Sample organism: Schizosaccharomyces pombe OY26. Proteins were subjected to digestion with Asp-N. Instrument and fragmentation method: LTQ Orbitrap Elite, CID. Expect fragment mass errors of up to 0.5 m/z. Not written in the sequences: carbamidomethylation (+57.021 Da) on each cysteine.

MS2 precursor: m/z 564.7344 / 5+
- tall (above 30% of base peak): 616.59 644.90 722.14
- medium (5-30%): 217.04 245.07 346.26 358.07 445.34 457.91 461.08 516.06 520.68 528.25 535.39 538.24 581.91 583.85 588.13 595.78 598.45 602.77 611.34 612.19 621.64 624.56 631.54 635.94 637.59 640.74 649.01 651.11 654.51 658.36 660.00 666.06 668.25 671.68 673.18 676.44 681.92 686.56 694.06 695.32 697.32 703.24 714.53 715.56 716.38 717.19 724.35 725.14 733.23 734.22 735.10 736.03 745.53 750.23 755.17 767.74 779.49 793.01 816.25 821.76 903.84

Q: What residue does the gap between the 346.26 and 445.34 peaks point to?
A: The spacing of 99.08 matches valine (V), whose residue mass is 99.07.

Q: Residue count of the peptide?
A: Number of residues: 25.

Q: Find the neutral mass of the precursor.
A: Neutral mass: 2818.636 Da; formula: (m/z − 1.00728) × 5.

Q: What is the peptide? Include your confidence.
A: MLIPKENRKAIHQALFSQGVLVAKK, 99%

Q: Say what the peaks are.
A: 217.04 is a_2, 245.07 is b_2, 346.26 is y_3, 445.34 is y_4, 714.53 is y_7, 715.56 is y_7 isotope, 716.38 is b_12++, 722.14 is b_19+++, 821.76 is y_22+++

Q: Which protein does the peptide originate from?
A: Small ribosomal subunit protein eS10A (rps1001, O14112), residues 1 to 25.

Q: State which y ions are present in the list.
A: y3, y4, y7 and y22.

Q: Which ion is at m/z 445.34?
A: m/z 445.34: y_4, the last 4 residues (VAKK), charge 1+.